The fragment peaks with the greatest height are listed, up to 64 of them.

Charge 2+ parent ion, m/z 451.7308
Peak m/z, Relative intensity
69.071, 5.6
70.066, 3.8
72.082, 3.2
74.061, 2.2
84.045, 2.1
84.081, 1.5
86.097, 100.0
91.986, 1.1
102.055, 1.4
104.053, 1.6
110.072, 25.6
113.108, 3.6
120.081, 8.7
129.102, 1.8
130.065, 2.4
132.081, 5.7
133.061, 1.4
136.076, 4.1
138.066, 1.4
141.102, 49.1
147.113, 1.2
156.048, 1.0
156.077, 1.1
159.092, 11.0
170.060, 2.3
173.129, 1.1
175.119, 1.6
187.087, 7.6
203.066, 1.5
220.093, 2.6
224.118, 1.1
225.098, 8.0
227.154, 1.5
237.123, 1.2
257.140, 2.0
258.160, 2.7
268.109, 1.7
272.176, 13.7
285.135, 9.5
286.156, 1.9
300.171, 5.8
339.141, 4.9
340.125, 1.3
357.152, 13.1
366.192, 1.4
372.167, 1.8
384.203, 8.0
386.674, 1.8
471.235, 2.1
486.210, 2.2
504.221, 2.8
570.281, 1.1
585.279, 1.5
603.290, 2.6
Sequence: IWVFHSN
ID confidence: moderate, 80%
Measured neutral mass: 901.447 Da
Explained peaks: y1 (133.061), y2 (220.093), y3 (357.152), y4 (504.221), y5 (603.290), b2 (300.171), y2-NH3 (203.066), y3-H2O (339.141), y3-NH3 (340.125), y4-H2O (486.210), y5-H2O (585.279), y6-NH3 2+ (386.674), a2 (272.176), int HS (225.098), int FH-CO (257.140), int WV-CO (258.160), int FH (285.135), int WV (286.156), int FHS (372.167), int VFH (384.203), int VFHS (471.235), int WVFH (570.281), V immonium (72.082), L/I immonium (86.097), H immonium (110.072), F immonium (120.081), W immonium (159.092)

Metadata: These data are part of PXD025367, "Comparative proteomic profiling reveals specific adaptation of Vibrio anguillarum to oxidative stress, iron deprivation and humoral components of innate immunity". The sample: organism: Vibrio anguillarum. The protease used was trypsin. Peptides were fragmented with HCD and the spectra were recorded on Q Exactive.